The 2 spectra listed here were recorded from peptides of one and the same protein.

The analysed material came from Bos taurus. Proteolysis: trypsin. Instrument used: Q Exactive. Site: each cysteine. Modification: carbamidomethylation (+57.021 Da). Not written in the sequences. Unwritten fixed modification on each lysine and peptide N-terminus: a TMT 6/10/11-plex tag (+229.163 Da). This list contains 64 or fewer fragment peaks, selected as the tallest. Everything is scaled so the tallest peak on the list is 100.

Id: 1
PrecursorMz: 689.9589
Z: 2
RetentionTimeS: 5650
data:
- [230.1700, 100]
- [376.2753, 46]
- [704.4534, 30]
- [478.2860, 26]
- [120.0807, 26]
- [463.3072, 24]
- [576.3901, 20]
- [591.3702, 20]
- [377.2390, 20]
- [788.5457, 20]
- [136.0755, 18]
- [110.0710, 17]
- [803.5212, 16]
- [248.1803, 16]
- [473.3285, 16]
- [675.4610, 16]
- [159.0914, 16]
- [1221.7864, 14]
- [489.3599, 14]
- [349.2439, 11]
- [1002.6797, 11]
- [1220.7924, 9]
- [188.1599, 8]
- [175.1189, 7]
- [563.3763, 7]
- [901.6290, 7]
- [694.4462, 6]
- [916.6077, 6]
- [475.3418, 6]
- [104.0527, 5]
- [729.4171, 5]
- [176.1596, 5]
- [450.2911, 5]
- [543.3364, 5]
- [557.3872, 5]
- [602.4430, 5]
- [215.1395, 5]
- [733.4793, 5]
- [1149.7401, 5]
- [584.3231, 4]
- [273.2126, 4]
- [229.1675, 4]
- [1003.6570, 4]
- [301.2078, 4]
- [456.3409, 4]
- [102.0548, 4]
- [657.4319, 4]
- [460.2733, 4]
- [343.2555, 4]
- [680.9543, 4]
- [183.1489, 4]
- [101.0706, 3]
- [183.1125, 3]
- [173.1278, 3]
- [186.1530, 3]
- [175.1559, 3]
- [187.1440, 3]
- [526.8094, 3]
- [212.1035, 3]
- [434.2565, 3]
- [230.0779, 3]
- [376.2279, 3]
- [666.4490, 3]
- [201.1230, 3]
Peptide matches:
  FTILVLSK | confident, 99%
Matched peaks:
376.2753 y(1)
463.3072 y(2)
576.3901 y(3)
675.4610 y(4)
788.5457 y(5)
901.6290 y(6)
1002.6797 y(7)
377.2390 b(1)
478.2860 b(2)
591.3702 b(3)
704.4534 b(4)
803.5212 b(5)
916.6077 b(6)
460.2733 b(2)-H2O
349.2439 a(1)
450.2911 a(2)
563.3763 a(3)
680.9543 precursor-H2O^2+
173.1278 int LS-CO
183.1125 int LS-H2O
187.1440 int TI-CO
201.1230 int LS
215.1395 int TI
120.0807 imm(F)
230.1700 cleaved tag

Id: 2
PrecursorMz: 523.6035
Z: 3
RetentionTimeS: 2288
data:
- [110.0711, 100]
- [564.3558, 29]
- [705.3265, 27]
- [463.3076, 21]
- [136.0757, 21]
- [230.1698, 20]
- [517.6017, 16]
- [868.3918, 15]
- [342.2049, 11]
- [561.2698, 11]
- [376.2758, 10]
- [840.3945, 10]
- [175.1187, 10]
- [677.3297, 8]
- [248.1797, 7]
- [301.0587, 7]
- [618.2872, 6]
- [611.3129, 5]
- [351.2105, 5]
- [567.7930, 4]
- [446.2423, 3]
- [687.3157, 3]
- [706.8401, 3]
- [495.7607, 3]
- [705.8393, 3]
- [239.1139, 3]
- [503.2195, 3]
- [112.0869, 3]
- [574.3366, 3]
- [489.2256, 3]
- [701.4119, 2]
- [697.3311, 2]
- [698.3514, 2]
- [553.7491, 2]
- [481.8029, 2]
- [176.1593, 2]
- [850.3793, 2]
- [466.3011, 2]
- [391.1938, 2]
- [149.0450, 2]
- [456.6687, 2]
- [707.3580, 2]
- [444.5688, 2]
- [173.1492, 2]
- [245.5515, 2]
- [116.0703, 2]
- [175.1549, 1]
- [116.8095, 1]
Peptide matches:
  SEDGSYHTSK | confident, 99%
Matched peaks:
376.2758 y(1)
463.3076 y(2)
564.3558 y(3)
701.4119 y(4)
351.2105 y(4)^2+
446.2423 b(2)
561.2698 b(3)
618.2872 b(4)
705.3265 b(5)
868.3918 b(6)
503.2195 b(7)^2+
553.7491 b(8)^2+
342.2049 y(4)-H2O^2+
495.7607 y(7)-H2O^2+
687.3157 b(5)-H2O
850.3793 b(6)-H2O
677.3297 a(5)
840.3945 a(6)
517.6017 precursor-H2O^3+
239.1139 int HT
110.0711 imm(H)
136.0757 imm(Y)
230.1698 cleaved tag

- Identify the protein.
  Complement C3 (LOC528040, E1B805).